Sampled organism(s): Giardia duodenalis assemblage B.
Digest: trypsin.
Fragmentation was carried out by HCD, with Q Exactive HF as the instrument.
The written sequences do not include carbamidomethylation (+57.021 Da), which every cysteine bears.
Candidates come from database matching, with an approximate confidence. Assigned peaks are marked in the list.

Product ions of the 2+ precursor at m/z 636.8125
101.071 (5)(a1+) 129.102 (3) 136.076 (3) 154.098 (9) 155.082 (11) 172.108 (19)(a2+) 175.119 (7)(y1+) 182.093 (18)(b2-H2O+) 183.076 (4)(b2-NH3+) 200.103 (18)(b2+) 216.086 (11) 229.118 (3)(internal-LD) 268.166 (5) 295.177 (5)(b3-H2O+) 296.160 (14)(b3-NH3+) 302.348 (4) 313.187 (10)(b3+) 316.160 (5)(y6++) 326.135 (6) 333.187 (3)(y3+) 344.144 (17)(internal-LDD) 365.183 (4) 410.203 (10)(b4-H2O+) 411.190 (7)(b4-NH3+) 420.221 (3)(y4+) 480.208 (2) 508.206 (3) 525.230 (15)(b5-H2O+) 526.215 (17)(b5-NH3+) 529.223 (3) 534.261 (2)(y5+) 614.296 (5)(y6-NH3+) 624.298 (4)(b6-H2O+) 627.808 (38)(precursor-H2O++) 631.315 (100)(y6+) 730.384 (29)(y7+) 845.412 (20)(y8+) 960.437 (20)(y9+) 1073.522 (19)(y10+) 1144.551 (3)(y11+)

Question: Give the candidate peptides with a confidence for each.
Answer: QALDDVPNSSAR
Confidence: 99%
Competing matches: none

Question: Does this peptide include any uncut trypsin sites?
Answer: None present.

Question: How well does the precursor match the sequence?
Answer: The expected m/z is 636.8126, making the error -0.1 ppm.

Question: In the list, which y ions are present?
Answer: y1, y3, y4, y5, y6, y7, y8, y9, y10 and y11.

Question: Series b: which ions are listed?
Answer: b2 and b3.